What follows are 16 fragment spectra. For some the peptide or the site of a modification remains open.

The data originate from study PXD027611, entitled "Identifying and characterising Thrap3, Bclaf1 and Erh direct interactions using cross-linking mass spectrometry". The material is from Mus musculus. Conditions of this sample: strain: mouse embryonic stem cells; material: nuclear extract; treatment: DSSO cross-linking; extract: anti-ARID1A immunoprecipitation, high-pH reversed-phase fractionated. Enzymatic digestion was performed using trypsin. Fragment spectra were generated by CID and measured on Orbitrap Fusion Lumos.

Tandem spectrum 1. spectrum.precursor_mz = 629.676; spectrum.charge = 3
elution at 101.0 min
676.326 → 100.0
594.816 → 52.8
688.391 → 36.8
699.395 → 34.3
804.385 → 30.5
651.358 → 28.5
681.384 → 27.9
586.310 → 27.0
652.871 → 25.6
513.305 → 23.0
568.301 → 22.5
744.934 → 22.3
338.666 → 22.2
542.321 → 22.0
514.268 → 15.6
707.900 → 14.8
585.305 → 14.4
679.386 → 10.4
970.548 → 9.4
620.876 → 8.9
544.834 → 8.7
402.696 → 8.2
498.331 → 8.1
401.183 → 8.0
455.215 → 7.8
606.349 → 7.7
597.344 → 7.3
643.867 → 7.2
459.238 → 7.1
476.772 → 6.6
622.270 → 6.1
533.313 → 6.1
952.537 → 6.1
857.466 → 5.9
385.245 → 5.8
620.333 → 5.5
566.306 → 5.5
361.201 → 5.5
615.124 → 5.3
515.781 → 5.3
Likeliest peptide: ETELLLGTLLQPAM[Oxidation]WR
P(correct): 99%
Modifications: oxidation on M14 | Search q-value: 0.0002 | Protein match: Undifferentiated embryonic cell transcription factor 1 (Utf1, Q6J1H4)
Interpreted peaks:
338.666,y5++
361.201,y2+
385.245,internal LLGT
402.696,y6++
455.215,b4-H2O+
459.238,y7++
515.781,y8++
566.306,y9++
568.301,b5-H2O+
586.310,b5+
594.816,y10++
651.358,y11++
676.326,y5+
681.384,b6-H2O+
699.395,b6+
707.900,y12++
804.385,y6+
857.466,b8+
952.537,b9-H2O+
970.548,b9+

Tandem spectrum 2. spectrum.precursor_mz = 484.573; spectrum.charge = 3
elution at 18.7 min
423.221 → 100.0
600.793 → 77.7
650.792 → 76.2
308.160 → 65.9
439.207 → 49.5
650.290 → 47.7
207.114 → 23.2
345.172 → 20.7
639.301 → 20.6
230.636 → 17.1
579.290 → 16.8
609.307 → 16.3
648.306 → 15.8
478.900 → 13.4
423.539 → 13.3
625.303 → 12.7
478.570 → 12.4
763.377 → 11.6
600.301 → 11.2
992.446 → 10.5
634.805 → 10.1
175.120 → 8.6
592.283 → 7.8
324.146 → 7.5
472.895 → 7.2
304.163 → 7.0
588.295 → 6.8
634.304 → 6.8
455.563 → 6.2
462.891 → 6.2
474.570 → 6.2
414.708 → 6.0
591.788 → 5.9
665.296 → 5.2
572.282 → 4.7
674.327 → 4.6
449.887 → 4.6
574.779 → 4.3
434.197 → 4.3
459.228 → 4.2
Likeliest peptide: SFGSRVENDRER
P(correct): 99%
Modifications: none | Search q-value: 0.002 | Protein match: SR-related and CTD-associated factor 4 (Scaf4, Q7TSH6)
Interpreted peaks:
175.120,y1+
207.114,a2+
230.636,y3++
304.163,y2+
345.172,y5++
455.563,y11+++
459.228,y7++
478.570,parent-H2O+++
478.900,parent-NH3+++
572.282,y9-NH3++
574.779,b10++
600.301,y10-H2O++
600.793,y10-NH3++
609.307,y10++
639.301,b11++
674.327,y11-NH3++
763.377,b7+
992.446,b9+

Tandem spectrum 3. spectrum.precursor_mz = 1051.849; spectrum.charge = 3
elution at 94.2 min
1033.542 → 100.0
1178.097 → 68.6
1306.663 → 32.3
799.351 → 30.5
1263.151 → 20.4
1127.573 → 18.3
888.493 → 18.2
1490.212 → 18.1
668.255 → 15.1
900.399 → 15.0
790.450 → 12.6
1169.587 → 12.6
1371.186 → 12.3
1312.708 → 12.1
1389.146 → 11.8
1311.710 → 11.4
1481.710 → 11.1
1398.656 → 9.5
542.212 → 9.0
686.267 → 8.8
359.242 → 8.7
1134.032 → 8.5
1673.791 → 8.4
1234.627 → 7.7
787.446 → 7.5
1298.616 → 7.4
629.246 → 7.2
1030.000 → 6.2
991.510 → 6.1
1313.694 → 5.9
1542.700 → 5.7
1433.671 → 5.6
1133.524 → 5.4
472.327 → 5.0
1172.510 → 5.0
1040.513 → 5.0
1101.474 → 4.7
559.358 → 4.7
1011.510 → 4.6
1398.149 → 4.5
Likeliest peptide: [Gln->pyro-Glu]-QTAEESGITNSASSTLLSEYNVTNNSIALR
P(correct): 90%
Modifications: cyclisation to pyroglutamate on the N-terminus | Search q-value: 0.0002
Interpreted peaks:
359.242,y3+
472.327,y4+
542.212,b5+
559.358,y5+
629.246,b6+
668.255,b7-H2O+
686.267,b7+
787.446,y7+
799.351,b8+
888.493,y8+
900.399,b9+
991.510,y18++
1101.474,b11+
1127.573,y21++
1169.587,y22-NH3++
1172.510,b12+
1178.097,y22++
1263.151,y24++
1306.663,y25++
1371.186,y26++
1542.700,b16-H2O+
1673.791,b17+

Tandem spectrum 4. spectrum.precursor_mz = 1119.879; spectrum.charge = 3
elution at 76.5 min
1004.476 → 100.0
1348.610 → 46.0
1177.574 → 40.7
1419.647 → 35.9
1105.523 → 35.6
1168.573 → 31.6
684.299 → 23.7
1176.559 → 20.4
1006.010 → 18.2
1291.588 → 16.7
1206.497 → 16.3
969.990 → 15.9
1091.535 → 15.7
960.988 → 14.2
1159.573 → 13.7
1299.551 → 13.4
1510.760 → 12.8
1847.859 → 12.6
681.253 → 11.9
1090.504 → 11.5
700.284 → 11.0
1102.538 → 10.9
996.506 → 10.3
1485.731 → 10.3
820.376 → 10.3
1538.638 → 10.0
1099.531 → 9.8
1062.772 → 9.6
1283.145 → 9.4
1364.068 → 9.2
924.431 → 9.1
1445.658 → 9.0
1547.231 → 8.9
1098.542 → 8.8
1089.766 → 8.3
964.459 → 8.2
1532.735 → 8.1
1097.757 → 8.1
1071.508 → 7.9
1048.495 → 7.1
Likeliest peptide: LTPRPSPSPM[Oxidation]IESTPMSIAGDATPLLDEM[Oxidation]DR
P(correct): 90%
Modifications: oxidation on M10 and oxidation on M29 | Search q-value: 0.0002
Interpreted peaks:
681.253,y5+
924.431,y17++
960.988,b18-H2O++
969.990,b18++
996.506,b19-H2O++
1004.476,y8+
1048.495,y29+++
1091.535,b21++
1098.542,parent-CH4SO+++
1105.523,y9+
1168.573,b23-H2O++
1176.559,y10+
1177.574,b23++
1291.588,y11+
1348.610,y12+
1419.647,y13+
1445.658,y27++
1510.760,b14+
1532.735,y14+
1847.859,y17+

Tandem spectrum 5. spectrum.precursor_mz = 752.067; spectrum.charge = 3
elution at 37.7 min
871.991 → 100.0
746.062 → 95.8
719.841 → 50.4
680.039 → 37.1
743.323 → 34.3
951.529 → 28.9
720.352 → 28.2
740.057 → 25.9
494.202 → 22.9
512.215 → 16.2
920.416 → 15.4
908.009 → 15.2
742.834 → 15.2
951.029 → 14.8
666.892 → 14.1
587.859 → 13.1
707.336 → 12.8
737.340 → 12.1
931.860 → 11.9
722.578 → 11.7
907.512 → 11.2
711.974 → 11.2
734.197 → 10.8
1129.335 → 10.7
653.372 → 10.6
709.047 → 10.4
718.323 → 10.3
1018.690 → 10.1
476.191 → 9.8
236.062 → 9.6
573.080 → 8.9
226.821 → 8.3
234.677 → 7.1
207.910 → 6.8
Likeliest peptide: ESHSAPQNASAPPVVPSRGPLR
P(correct): 60%
Interpreted peaks:
494.202,b5-H2O+
512.215,b5+
587.859,y11++
666.892,y13++
680.039,y20+++
709.047,y21+++
746.062,parent-H2O+++
871.991,y17++
907.512,y18++
908.009,y18++ 13C
951.029,y19++
951.529,y19++ 13C

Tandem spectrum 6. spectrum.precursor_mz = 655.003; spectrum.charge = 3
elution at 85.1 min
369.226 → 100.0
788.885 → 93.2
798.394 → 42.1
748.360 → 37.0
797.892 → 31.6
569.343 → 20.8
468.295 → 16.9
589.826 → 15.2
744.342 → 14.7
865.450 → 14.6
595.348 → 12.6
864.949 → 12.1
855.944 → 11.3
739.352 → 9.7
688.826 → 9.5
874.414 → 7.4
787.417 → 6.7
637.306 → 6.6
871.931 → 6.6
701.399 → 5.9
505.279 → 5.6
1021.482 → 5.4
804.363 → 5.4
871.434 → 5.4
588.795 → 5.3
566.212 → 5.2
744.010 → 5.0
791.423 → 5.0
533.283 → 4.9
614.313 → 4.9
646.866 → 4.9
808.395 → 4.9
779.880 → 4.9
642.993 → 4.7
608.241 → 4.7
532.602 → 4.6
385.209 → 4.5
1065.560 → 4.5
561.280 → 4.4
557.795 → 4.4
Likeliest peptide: AYEDSSPSLLLSMTVPPR
P(correct): 90%
Modifications: none | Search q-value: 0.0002 | Protein match: Tripartite motif-containing protein 6 (Trim6, Q8BGE7)
Interpreted peaks:
369.226,y3+
385.209,y7-H2O++
468.295,y4+
566.212,b5+
569.343,y5+
787.417,y7+
791.423,y15-H2O++
855.944,y16-H2O++
864.949,y16++
865.450,y16++ 13C

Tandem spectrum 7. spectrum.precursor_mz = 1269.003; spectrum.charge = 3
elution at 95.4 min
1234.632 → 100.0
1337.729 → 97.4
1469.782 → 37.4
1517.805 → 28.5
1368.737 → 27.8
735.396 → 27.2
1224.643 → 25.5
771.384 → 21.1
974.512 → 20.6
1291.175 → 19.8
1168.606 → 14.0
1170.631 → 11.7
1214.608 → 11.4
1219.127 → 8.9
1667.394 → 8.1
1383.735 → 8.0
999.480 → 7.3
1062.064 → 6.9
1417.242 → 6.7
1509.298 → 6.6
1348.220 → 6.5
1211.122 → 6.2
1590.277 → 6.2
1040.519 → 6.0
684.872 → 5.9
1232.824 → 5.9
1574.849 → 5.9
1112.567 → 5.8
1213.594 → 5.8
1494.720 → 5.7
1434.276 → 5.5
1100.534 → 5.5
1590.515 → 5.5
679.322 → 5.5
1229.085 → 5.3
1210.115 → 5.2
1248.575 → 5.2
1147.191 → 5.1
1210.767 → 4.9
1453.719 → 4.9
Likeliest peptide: AMQAAGQIPATALLPTM[Oxidation]TPDGLAVTPTPVPVVGSQMTR
P(correct): 90%
Modifications: oxidation on M17 | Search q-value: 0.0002 | Protein match: Splicing factor U2AF 65 kDa subunit (U2af2, P26369)
Interpreted peaks:
679.322,y6+
684.872,y13++
735.396,y14++
771.384,b8+
974.512,y9+
1040.519,b11+
1062.064,y21++
1170.631,y11+
1224.643,b13+
1234.632,y24++
1291.175,y25++
1337.729,b14+
1368.737,y13+
1469.782,y14+
1509.298,y30-NH3++
1517.805,y30++

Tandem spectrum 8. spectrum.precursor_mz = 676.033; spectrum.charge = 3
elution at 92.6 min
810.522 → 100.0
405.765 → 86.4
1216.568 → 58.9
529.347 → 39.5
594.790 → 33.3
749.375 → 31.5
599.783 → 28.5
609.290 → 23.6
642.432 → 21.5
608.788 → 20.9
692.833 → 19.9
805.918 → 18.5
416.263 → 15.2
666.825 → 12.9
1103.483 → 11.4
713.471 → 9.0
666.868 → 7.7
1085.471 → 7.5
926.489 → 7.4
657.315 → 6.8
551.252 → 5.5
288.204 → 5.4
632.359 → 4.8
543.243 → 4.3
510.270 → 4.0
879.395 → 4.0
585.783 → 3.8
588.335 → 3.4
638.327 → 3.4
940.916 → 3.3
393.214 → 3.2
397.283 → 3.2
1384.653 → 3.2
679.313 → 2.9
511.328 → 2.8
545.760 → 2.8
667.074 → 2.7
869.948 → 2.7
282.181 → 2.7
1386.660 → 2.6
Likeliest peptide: [Gln->pyro-Glu]-QYYLQAEHSLPALIQIR
P(correct): 99%
Modifications: cyclisation to pyroglutamate on the N-terminus | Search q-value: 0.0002 | Protein match: Programmed cell death protein 7 (Pdcd7, Q9WTY1)
Interpreted peaks:
282.181,internal LPA
288.204,y2+
405.765,y7++
416.263,y3+
529.347,y4+
543.243,b9-H2O++
551.252,b4+
599.783,b10-H2O++
608.788,b10++
609.290,b10++ 13C
642.432,y5+
657.315,b11++
679.313,b5+
692.833,b12++
713.471,y6+
749.375,b13++
805.918,b14++
810.522,y7+
869.948,b15++
879.395,b7+
926.489,b16++
1085.471,b9-H2O+
1103.483,b9+
1216.568,b10+
1384.653,b12+

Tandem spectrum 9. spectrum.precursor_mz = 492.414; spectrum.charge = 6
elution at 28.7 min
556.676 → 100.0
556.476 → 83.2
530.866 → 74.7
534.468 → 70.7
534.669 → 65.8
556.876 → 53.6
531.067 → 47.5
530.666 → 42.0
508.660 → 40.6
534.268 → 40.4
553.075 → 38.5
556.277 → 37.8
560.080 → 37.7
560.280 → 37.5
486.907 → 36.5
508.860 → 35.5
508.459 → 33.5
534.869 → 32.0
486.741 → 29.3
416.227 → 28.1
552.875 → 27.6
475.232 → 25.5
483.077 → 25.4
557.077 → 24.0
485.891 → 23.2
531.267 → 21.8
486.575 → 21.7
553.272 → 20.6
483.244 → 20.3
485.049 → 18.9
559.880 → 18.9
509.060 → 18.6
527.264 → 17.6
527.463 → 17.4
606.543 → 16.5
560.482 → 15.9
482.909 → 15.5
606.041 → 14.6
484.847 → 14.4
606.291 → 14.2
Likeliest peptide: GPQETGSHTSGSRPPAPSSHGSLAHLGPSR
P(correct): 60%
Interpreted peaks:
416.227,y4+
482.909,y29^6
483.077,y29^6 13C
483.244,y29^6 13C2

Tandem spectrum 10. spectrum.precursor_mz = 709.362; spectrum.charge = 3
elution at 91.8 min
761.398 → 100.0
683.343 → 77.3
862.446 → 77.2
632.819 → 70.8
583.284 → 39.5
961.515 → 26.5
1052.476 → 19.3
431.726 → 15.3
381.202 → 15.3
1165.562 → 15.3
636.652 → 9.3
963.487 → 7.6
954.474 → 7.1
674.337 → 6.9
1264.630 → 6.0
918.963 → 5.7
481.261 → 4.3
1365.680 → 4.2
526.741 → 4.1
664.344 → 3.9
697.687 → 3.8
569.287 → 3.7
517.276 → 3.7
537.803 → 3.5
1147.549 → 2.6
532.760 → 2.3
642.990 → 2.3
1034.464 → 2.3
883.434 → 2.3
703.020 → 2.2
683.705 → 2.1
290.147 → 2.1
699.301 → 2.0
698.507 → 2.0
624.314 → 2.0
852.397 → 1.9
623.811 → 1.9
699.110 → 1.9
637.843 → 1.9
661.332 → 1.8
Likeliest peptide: SIAANM[Oxidation]TFAEIVTPFNIDR
P(correct): 99%
Modifications: oxidation on M6 | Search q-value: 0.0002 | Protein match: DNA-directed RNA polymerase II subunit RPB1 (Polr2a, P08775)
Interpreted peaks:
290.147,y2+
381.202,y6++
431.726,y7++
481.261,y8++
517.276,y4+
537.803,y9++
637.843,y11++
664.344,y5+
761.398,y6+
852.397,b8+
862.446,y7+
883.434,y15-H2O++
918.963,y16-H2O++
954.474,y17-H2O++
961.515,y8+
963.487,y17++
1034.464,b10-H2O+
1052.476,b10+
1147.549,b11-H2O+
1165.562,b11+
1264.630,b12+
1365.680,b13+

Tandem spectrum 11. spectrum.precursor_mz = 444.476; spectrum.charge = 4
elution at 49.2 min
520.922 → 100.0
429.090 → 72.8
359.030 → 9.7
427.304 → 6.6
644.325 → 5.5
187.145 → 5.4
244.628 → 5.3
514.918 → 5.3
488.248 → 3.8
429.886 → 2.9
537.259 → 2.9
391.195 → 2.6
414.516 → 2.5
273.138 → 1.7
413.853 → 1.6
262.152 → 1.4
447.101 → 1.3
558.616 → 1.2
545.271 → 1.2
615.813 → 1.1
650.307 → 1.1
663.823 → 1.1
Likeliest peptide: TLPHFIKDDYGPESR
P(correct): 99%
Modifications: none | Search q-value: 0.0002 | Protein match: DNA-directed RNA polymerase II subunit RPB1 (Polr2a, P08775)
Interpreted peaks:
187.145,a2+
244.628,y4++
262.152,y2+
273.138,y5++
391.195,y3+
429.886,b11+++
488.248,y4+
520.922,y13+++
545.271,y5+
558.616,y14+++
615.813,b10++
644.325,b11++
663.823,y11++

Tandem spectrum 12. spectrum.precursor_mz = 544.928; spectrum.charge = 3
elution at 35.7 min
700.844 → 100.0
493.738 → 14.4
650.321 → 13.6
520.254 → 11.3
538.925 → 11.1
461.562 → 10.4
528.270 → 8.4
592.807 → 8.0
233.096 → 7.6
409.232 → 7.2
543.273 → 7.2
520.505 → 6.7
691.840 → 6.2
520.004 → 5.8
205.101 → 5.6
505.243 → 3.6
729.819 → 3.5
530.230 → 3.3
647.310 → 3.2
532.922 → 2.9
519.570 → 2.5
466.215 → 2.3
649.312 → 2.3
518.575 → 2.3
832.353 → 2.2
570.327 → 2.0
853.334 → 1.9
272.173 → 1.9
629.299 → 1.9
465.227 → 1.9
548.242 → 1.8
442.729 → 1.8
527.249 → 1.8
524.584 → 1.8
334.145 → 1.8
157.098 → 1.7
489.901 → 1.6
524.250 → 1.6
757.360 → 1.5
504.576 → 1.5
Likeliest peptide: TMTDVVGNPEEERR
P(correct): 99%
Modifications: none | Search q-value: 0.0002 | Protein match: SWI/SNF-related matrix-associated actin-dependent regulator of chromatin subfamily D member 1 (Smarcd1, Q61466)
Interpreted peaks:
157.098,internal VG
205.101,a2+
233.096,b2+
334.145,b3+
465.227,y7++
493.738,y8++
530.230,b5-H2O+
538.925,parent-H2O+++
543.273,y9++
548.242,b5+
592.807,y10++
629.299,b6-H2O+
647.310,b6+
650.321,y11++
691.840,y12-H2O++
700.844,y12++
757.360,y13-H2O++

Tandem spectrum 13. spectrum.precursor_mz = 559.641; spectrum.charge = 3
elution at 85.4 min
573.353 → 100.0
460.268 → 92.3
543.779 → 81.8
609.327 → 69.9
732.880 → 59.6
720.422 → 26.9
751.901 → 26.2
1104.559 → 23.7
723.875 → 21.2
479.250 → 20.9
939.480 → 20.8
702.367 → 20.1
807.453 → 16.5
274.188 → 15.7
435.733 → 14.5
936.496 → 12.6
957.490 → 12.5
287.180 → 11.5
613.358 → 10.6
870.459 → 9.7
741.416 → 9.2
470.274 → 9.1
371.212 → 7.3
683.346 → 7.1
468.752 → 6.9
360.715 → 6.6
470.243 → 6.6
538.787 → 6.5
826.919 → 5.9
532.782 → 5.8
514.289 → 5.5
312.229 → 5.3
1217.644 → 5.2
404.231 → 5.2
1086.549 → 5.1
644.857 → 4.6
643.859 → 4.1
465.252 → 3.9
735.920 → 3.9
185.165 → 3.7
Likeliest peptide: VIVSDVQESFIWVR
P(correct): 99%
Modifications: none | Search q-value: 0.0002 | Protein match: Splicing factor 3B subunit 3 (Sf3b3, Q921M3)
Interpreted peaks:
185.165,a2+
274.188,y2+
287.180,y4++
312.229,b3+
360.715,y5++
404.231,y6++
460.268,y3+
468.752,y7++
514.289,b5+
532.782,y8++
573.353,y4+
613.358,b6+
683.346,y11++
720.422,y5+
723.875,y12-H2O++
732.880,y12++
741.416,b7+
807.453,y6+
870.459,b8+
936.496,y7+
939.480,b9-H2O+
957.490,b9+
1086.549,b10-H2O+
1104.559,b10+
1217.644,b11+

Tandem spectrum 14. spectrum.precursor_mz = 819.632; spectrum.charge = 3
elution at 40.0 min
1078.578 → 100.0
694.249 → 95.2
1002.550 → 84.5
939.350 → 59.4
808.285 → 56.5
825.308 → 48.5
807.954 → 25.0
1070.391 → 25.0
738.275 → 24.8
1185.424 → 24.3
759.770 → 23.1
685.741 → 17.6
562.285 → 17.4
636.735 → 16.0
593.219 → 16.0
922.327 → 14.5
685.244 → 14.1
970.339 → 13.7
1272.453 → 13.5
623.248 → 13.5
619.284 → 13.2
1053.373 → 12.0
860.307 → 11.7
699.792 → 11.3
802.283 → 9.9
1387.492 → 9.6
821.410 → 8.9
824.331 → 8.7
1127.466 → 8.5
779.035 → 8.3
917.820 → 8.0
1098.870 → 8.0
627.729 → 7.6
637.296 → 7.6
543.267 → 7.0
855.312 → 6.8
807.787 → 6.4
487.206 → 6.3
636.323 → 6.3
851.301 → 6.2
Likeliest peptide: [Acetyl]-MYHHEDDTNSDMNSDDDMSR
P(correct): 90%
Modifications: acetylation on the N-terminus | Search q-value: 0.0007 | Protein match: Paternally-expressed gene 3 protein (Peg3, Q3URU2)
Interpreted peaks:
593.219,b9++
623.248,y5+
627.729,b10-H2O++
636.735,b10++
685.244,b11-H2O++
685.741,b11-NH3++
694.249,b11++
738.275,y6+
759.770,b12++
807.787,b13-H2O++
808.285,y7-NH3+
825.308,y7+
851.301,b14-H2O++
855.312,b6+
860.307,b14++
917.820,b15++
922.327,y8-NH3+
939.350,y8+
970.339,b7+
1053.373,b8-H2O+
1070.391,y9+
1185.424,b9+
1272.453,b10+
1387.492,b11+

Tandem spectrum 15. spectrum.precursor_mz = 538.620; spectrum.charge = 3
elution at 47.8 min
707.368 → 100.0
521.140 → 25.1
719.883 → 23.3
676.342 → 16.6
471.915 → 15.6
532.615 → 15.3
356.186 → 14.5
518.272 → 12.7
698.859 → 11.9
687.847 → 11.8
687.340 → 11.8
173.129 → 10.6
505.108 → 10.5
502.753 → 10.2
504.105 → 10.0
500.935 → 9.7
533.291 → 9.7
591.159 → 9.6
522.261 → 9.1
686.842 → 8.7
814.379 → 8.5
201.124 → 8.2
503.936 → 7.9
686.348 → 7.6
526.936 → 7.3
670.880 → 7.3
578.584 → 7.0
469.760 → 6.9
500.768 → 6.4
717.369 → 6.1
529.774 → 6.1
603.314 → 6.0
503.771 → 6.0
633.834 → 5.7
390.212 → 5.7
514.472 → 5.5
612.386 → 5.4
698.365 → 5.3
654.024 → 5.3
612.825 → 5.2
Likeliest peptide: not identified

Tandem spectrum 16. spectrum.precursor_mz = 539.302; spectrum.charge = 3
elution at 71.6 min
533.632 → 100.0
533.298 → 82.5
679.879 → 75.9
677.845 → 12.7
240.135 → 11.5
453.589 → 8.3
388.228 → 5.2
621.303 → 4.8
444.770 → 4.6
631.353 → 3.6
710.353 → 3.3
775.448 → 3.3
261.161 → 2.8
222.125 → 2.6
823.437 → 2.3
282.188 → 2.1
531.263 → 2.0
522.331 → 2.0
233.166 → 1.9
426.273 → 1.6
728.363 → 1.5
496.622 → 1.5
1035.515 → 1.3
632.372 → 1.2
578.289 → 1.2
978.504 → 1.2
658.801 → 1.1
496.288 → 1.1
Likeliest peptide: none found